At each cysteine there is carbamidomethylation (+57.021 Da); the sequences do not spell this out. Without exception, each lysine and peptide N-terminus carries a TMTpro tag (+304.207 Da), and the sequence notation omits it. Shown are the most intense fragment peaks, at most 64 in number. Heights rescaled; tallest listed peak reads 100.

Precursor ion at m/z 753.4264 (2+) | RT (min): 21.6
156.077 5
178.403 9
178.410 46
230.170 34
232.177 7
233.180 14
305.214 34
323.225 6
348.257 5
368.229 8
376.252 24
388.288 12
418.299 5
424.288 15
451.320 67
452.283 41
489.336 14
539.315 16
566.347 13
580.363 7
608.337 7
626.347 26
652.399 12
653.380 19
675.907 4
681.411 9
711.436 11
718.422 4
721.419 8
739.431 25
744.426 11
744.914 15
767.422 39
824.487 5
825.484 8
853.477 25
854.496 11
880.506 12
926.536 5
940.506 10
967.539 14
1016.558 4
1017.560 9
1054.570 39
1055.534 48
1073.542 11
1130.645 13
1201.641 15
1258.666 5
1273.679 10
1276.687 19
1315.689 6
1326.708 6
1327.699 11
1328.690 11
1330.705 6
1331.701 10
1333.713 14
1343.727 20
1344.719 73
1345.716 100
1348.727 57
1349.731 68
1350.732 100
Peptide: FSSINSDK
Probability correct: 0.99
Matched intensity: 38%
Backbone bonds with an ion: 7 of 7
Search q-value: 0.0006
Source protein: Synergin gamma (SYNRG, Q9UMZ2)
Location: 784-791
Organism: Homo sapiens
Residues the ladder does not order: none
Peak assignments: tag ion (305.21) | a1 (424.29) | y1 (451.32) | b1 (452.28) | b2 (539.32) | y2 (566.35) | b3-H2O (608.34) | b3 (626.35) | y3 (653.38) | a4 (711.44) | b4-H2O (721.42) | b4 (739.43) | p-H2O^2 (744.43) | p-NH3^2 (744.91) | y4 (767.42) | a5 (825.48) | b5 (853.48) | y5 (880.51) | b6 (940.51) | y6 (967.54) | y7 (1054.57) | b7 (1055.53)

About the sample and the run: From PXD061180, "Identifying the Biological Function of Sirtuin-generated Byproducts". Sample origin: Homo sapiens. The sample: strain: HCT116; material: cell lysate; extract: soluble fraction after 48-58 °C heat gradient; multiplexed treatments: water control, O-acetyl-ADP-ribose, ADP-ribose, nicotinamide, NAD, AMP (1 mM each). Enzyme used for proteolysis: trypsin. These are HCD spectra acquired on Orbitrap Fusion Lumos.